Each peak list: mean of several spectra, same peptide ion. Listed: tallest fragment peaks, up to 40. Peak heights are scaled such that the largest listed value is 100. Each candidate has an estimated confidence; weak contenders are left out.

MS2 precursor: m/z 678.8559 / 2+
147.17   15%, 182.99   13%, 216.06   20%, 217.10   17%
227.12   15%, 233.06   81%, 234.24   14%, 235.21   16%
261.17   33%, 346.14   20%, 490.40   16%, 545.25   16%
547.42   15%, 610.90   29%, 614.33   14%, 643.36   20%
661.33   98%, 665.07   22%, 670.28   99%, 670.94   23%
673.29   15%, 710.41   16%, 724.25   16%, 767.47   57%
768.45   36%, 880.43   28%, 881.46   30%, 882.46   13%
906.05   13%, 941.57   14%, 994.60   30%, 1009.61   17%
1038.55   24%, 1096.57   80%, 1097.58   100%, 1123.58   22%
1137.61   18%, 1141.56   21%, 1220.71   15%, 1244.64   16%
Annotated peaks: 147.17 (y1 +K), 490.40 (y4 +TEL), 547.42 (y5 +G), 710.41 (y6 +Y), 767.47 (y7 +G), 880.43 (y8 +L), 1009.61 (y9 +E), 1096.57 (y10 +S), 261.17 (b2 +LF), 1097.58 (b10), 233.06 (a2), 670.28 (p-H2O(2+)), 768.45 (y7 iso1)
Best hit: LFSELGYGTELK
Match probability: 0.99
Chemical formula: C63H97N13O20 | Share of listed intensity explained: 50% | Bonds covered: 9 of 11 | Residues whose order the peaks leave open: L1-F2, T9-E10

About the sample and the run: The sample was taken from Escherichia coli. How were the ions fragmented? By HCD. Fragment tolerance: 0.5 m/z.